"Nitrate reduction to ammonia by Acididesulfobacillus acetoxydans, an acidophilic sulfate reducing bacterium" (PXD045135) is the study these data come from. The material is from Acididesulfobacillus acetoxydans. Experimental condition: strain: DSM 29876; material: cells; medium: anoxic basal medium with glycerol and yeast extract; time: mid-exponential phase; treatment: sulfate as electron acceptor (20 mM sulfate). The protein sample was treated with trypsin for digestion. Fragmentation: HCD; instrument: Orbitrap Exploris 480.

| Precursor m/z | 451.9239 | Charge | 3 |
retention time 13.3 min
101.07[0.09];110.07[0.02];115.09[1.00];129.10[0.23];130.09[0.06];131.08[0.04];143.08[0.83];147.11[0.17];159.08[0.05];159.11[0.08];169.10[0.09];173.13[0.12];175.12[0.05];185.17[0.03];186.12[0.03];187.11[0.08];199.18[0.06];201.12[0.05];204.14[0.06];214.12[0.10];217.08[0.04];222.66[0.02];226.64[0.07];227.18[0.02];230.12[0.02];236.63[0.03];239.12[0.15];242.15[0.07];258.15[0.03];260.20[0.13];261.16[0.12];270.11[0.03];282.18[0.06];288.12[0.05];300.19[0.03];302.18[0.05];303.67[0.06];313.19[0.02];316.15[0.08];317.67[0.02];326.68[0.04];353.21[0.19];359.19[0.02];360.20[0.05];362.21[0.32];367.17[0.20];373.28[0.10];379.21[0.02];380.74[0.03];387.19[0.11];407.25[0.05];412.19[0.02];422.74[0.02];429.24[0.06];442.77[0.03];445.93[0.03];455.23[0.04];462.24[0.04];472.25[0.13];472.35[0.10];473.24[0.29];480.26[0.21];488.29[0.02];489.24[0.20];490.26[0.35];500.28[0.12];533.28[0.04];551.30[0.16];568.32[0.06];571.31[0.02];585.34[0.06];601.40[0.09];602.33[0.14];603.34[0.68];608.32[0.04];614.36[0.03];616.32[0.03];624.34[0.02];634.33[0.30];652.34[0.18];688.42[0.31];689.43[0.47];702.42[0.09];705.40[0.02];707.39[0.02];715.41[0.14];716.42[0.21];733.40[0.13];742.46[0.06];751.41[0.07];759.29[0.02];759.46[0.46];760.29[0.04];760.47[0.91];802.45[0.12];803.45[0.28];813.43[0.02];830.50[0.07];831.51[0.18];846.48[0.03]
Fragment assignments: 101.07 -> imm Q, 110.07 -> imm H, 129.10 -> y(1)-H2O, 130.09 -> y(1)-NH3, 131.08 -> y(3) 2+, 147.11 -> y(1), 186.12 -> y(2)-H2O, 187.11 -> y(2)-NH3, 204.14 -> y(2), 236.63 -> y(5)-H2O 2+, 239.12 -> b(2), 261.16 -> y(3), 302.18 -> y(6) 2+, 313.19 -> QLA internal, 317.67 -> b(6)-H2O 2+, 326.68 -> b(6) 2+, 362.21 -> y(4), 367.17 -> b(3), 379.21 -> HQL internal, 429.24 -> y(9)-NH3 2+, 462.24 -> b(4)-H2O, 472.25 -> y(5)-H2O, 473.24 -> y(5)-NH3, 480.26 -> b(4), 490.26 -> y(5), 533.28 -> b(5)-H2O, 551.30 -> b(5), 585.34 -> y(6)-H2O, 603.34 -> y(6), 624.34 -> a(6), 634.33 -> b(6)-H2O, 652.34 -> b(6), 702.42 -> y(7), 733.40 -> b(7)-H2O, 751.41 -> b(7), 803.45 -> y(8), 846.48 -> b(8)-H2O
Hits:
1. THQLATVLQTGGK - secure
Modifications: none
Calculated monoisotopic mass: 1352.7412 Da
Precursor error: +6.4 ppm
Cleavages seen: 11 of 12
Organism: Acididesulfobacillus acetoxydans
Precursor neutral mass: 1352.750 Da
Probably co-isolated: AAASEVILK (2+), giving 143.08 -> b(2), 214.12 -> b(3), 260.20 -> y(2), 373.28 -> y(3), 472.35 -> y(4), 601.40 -> y(5), 688.42 -> y(6), 759.46 -> y(7), 830.50 -> y(8)